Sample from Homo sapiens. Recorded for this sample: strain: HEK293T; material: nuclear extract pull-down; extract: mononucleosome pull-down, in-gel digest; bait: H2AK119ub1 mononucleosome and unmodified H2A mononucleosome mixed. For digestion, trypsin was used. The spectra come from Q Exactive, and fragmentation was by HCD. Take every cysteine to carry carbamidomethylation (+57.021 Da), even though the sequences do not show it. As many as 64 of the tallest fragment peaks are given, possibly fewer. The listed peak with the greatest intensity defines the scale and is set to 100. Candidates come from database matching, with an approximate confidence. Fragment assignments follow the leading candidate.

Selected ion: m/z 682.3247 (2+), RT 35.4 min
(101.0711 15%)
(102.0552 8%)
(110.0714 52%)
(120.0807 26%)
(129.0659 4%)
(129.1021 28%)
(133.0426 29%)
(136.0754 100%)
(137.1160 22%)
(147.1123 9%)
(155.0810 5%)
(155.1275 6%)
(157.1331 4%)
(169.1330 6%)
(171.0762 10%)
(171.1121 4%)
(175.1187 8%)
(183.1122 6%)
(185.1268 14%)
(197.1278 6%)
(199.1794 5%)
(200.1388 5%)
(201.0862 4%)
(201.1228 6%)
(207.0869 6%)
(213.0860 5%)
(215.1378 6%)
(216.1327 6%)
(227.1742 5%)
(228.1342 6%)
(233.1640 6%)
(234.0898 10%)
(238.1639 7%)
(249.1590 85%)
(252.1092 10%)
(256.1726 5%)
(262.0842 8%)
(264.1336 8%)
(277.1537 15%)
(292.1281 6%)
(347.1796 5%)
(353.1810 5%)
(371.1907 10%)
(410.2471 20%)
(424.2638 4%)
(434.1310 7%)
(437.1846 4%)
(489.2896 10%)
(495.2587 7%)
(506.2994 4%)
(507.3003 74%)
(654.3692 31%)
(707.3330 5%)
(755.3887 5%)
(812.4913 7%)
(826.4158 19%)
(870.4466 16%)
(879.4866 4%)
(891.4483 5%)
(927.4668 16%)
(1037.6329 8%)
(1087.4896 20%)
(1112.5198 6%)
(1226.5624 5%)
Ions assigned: {"y1 +K[+8.0142]": 155.1275, "y2 +T": 256.1726, "y4 +PG": 410.2471, "y5 +P": 507.3003, "y6 +F": 654.3692, "y8 +GD": 826.4158, "y9 +T": 927.4668, "y10 +C": 1087.4896, "b2 +YI": 277.1537, "b3 +C": 437.1846, "y1-H2O": 137.1160, "y2-H2O": 238.1639, "y5-H2O": 489.2896, "a2": 249.1590, "int(PG)": 155.0810, "int(CT-CO)": 234.0898, "int(CT)": 262.0842, "int(PPGT)": 353.1810, "int(CTGD)": 434.1310, "immonium F": 120.0807, "immonium C(cam)": 133.0426, "immonium Y": 136.0754}
Plausible peptides:
#1 YICTGDFPPGTK[+8.0142] (99%)
Modified residues: a heavy SILAC label on K12 | Elemental formula: C55[13C]6H90N12[15N]2O19S | Monoisotopic mass: 1362.6369 Da | Bond coverage: 8 of 11 | From protein: DNA repair protein RAD50 (RAD50, Q92878) | Location: 51-62 | Protein's organism: Homo sapiens | Observed mass: 1362.635 Da